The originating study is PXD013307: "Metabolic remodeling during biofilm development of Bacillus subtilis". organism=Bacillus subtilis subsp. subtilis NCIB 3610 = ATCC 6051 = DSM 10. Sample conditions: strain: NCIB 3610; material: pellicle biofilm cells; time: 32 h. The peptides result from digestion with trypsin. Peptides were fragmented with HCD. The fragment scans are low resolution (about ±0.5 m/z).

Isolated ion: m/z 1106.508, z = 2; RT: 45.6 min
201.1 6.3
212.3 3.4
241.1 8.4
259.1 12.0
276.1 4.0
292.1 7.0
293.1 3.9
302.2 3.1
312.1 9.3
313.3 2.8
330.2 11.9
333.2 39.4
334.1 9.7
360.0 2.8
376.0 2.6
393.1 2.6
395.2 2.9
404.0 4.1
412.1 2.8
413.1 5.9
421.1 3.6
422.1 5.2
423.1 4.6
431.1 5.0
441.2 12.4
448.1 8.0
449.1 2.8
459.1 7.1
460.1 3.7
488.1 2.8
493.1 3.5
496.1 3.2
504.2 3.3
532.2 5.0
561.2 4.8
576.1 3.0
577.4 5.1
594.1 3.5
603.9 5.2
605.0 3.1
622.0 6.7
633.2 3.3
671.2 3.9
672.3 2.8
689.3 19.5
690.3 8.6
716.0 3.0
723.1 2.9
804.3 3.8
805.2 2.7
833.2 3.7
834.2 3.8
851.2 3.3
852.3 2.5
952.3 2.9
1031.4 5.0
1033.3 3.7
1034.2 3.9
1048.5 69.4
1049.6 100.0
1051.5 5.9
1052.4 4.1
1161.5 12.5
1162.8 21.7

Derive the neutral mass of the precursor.
2211.001 Da, where the mass equals 2 times (m/z − 1.00728).

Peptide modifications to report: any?
No modifications to list.

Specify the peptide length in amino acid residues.
19 residues in total.

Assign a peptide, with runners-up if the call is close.
EAEEYQTEALPFDQIDGTR (prob. 0.99)

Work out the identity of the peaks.
201.1 → b2
259.1 → y2-NH3
276.1 → y2
312.1 → b3-H2O
330.2 → b3
333.2 → y3
441.2 → b4-H2O
448.1 → y4
449.1 → y4 M+1
459.1 → b4
561.2 → y5
594.1 → a5
671.2 → y6-H2O
689.3 → y6
690.3 → y6 M+1
804.3 → y7
833.2 → b7-H2O
851.2 → b7
952.3 → a8
1031.4 → y9-NH3
1048.5 → y9
1051.5 → b9
1052.4 → b9 M+1
1161.5 → y10

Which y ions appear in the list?
y2, y3, y4, y5, y6, y7, y9 and y10.

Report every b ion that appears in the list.
b2, b3, b4, b7 and b9.

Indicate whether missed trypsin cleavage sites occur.
None were missed.

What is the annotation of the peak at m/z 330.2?
The peak at m/z 330.2 comes from b3, that is, the first 3 residues (EAE), charge 1+.